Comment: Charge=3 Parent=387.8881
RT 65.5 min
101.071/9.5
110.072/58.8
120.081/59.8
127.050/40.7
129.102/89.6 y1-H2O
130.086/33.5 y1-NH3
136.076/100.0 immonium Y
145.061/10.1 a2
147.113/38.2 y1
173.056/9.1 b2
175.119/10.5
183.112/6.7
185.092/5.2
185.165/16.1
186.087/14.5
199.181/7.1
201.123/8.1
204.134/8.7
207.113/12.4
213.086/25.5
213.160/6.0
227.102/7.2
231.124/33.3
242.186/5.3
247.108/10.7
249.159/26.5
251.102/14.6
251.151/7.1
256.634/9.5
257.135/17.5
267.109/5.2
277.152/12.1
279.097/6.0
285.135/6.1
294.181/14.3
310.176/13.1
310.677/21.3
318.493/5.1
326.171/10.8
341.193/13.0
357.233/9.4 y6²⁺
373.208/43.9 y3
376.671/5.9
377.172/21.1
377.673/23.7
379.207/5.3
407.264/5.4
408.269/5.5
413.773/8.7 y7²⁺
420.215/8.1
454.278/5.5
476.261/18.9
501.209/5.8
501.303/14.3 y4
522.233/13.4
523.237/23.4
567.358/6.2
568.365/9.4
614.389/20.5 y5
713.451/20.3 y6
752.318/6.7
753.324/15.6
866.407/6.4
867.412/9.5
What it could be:
  GDYLVLKPEK, almost certain
Modified residues: none; Chemical formula: C54H88N12O16; Explained intensity: 35%; Bond coverage: 7 of 9; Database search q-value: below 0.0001; Source protein: L-2-hydroxyglutarate dehydrogenase, mitochondrial (L2hgdh, Q91YP0); Organism: Mus musculus; Observed mass: 1160.642 Da; Residues the ladder does not order: G1-D2, P8-E9

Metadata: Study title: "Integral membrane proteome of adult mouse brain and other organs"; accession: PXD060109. The biological source of the sample is Mus musculus. The sample: genotype: wild type; material: kidney; extract: integral membrane fraction (carbonate-extracted); time: adult. Enzyme used for proteolysis: trypsin.